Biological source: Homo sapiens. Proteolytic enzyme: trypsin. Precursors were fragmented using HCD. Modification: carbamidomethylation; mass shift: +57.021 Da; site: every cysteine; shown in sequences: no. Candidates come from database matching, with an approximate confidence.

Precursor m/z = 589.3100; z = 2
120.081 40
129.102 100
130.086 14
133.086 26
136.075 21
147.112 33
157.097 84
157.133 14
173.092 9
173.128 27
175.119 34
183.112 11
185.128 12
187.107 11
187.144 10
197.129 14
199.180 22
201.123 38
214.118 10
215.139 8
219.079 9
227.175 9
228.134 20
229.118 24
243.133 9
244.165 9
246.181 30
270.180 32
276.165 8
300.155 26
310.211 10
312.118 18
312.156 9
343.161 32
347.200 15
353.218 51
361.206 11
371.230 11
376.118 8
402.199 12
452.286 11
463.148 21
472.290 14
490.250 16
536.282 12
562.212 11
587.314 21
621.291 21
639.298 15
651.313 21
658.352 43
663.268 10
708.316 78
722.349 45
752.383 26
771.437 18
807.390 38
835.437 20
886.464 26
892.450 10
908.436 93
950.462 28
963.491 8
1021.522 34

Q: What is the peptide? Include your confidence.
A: (carb)-IITVSMEDVK
Confidence: almost certain, 99%

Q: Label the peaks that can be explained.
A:
129.102,a1
130.086,y1-NH3
147.112,y1
157.097,b1
173.128,internal TV-CO
183.112,internal TV-H2O
187.107,internal VS
187.144,internal IT-CO
197.129,internal IT-H2O
201.123,internal TV
215.139,internal IT
219.079,internal SM
246.181,y2
270.180,b2
353.218,b3-H2O
361.206,y3
371.230,b3
376.118,internal MED
452.286,b4-H2O
463.148,internal SMED
490.250,y4
621.291,y5
708.316,y6
807.390,y7
908.436,y8
1021.522,y9

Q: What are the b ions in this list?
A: b1, b2 and b3.

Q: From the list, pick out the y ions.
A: y1, y2, y3, y4, y5, y6, y7, y8 and y9.

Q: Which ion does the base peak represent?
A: m/z 129.102 is labelled a1, which refers to the first residue (I), charge 1+, minus CO.